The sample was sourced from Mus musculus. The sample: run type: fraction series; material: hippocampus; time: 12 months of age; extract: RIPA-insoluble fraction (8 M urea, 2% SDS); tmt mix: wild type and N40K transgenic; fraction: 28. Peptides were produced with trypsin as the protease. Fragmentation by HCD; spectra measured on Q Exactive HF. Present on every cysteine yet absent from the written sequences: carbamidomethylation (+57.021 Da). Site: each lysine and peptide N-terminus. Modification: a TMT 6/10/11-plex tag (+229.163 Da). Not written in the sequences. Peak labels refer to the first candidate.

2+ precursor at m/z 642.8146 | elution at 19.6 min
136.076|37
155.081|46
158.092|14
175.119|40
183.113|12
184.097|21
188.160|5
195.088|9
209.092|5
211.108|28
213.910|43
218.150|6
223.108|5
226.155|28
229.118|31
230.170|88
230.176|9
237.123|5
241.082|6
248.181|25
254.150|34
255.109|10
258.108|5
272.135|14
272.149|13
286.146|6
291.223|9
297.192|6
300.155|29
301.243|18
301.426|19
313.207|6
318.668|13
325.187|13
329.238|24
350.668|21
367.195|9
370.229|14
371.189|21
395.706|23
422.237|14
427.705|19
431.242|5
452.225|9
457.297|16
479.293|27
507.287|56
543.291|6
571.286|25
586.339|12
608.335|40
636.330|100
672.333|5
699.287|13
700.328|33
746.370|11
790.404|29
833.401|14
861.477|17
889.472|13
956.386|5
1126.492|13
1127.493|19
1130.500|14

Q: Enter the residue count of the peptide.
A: 8 amino acid residues.

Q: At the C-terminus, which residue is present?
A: Arginine, written R.

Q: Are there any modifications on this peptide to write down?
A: No, nothing to report.

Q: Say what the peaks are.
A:
- y1 +R, 175.119
- y3 +YN, 452.225
- y5 +CS, 699.287
- y7 +QE, 956.386
- b1 +V, 329.238
- b2 +Q, 457.297
- b3 +E, 586.339
- b4 +C, 746.370
- b5 +S, 833.401
- y1-NH3, 158.092
- y2-NH3, 272.135
- a1, 301.243
- immonium Y, 136.076
- cleaved tag, 230.170

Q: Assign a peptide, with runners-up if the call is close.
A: {"VQECSYNR": "confident, 99%"}

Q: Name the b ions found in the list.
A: b1, b2, b3, b4 and b5.

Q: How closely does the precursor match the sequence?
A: With a calculated m/z of 642.8138, the error comes to +1.2 ppm.

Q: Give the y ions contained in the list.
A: y1, y3, y5 and y7.

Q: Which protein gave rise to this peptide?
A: Plakophilin-4 (Pkp4, Q68FH0), residues 488 to 495.